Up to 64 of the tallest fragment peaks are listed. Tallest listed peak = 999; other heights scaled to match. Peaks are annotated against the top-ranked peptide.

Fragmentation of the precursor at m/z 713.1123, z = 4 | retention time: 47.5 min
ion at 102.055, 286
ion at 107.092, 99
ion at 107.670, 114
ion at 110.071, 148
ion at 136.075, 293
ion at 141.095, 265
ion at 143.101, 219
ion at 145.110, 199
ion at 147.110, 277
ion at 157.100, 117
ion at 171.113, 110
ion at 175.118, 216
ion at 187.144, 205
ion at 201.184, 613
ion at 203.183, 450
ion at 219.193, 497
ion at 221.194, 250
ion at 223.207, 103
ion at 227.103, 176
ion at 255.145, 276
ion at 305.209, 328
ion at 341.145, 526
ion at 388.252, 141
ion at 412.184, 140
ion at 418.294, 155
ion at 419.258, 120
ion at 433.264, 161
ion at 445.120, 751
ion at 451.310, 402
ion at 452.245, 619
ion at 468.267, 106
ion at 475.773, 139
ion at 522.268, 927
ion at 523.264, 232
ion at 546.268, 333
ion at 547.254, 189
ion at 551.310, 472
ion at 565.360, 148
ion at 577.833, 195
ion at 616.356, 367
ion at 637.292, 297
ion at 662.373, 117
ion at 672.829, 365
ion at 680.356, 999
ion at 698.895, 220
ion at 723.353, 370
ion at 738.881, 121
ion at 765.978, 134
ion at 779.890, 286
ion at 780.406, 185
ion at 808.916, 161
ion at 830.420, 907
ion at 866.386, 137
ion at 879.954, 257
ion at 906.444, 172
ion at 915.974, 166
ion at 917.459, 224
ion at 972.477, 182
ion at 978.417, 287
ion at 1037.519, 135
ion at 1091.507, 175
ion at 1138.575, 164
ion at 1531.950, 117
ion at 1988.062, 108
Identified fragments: 175.118: y1 | 522.268: y4 | 637.292: y5 | 978.417: y8 | 672.829: y11 2+ | 723.353: y12 2+ | 779.890: y13 2+ | 830.420: y14 2+ | 879.954: y15 2+ | 972.477: y17 2+ | 452.245: b1 | 551.310: b2 | 680.356: b3 | 906.444: b5 | 255.145: y2-NH3 | 616.356: b3-CH4SO | 171.113: internal AV | 227.103: internal EP | 341.145: internal PEN | 412.184: internal PENA | 102.055: E immonium | 136.075: Y immonium | 305.209: tag ion | 523.264: y4 iso1
What it could be: {"(itraq8)-M(ox)VEPENAVTITPLRPEDDYSPR": 0.99}
Precursor error: -0.7 ppm | Matched intensity: 51% | Bonds covered: 13 of 21 | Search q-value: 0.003 | Stretches of unproven order: P4-E5, N6-A7, P12-R14, P15-D17, Y19-P21

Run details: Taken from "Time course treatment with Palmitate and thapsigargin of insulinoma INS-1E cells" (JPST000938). This sample is of Rattus rattus origin. Sample details: material: INS-1E insulinoma cells; strain: INS-1E. The protein sample was treated with trypsin for digestion. The instrument was LTQ Orbitrap Velos, and the fragmentation method was HCD.